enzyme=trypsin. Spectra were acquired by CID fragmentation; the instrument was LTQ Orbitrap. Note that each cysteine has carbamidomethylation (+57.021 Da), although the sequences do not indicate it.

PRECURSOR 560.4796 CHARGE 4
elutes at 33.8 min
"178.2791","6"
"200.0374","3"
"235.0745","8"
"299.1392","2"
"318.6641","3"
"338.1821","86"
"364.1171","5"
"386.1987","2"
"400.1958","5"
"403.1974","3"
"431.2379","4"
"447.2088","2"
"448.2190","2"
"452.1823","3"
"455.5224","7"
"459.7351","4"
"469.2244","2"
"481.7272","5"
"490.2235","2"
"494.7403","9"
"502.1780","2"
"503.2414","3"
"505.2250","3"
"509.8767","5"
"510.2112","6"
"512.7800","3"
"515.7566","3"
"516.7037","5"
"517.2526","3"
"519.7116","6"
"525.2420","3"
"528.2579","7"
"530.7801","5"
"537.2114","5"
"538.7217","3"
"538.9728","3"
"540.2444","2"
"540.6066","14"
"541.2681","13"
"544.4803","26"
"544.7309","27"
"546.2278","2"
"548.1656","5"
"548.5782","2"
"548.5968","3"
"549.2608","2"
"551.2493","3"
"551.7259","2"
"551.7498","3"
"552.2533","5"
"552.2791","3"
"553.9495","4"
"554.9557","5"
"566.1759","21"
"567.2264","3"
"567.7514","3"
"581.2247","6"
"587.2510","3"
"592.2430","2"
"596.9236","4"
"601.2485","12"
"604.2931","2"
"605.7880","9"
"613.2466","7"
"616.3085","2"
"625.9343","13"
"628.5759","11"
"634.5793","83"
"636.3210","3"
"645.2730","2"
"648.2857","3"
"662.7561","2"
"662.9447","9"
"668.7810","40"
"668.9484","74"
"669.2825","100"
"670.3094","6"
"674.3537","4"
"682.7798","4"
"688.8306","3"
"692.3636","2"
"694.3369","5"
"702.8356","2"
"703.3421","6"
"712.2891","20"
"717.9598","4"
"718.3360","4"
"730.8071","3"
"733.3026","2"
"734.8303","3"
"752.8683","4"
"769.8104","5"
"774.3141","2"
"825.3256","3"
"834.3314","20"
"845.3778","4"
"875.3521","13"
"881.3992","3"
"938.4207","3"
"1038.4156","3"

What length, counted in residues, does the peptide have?
Residues: 19.

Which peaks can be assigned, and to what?
669.2825 y17+++ M+1
338.1821 y2+
634.5793 b17+++
668.9484 y17+++
544.7309 p-CH4SO++++ M+1
544.4803 p-CH4SO++++
566.1759 b5+
712.2891 y6+
625.9343 y16+++
875.3521 y7+
601.2485 b11++
235.0745 b2+
455.5224 b12+++
519.7116 y8++
510.2112 b13+++ M+1
364.1171 b3+
509.8767 b13+++
548.1656 b5-H2O+
682.7798 b12++
717.9598 y18+++
596.9236 y15+++
730.8071 y12++
538.9728 y18++++ M+1
1038.4156 y8+
567.2264 b15+++
538.7217 y18++++
540.2444 y4+
592.2430 b11-H2O++
502.1780 b5-CH4SO+

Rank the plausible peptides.
SM[Oxidation]ESN[Deamidated]GRPSTHYYGDSDYR
Probability correct: 0.98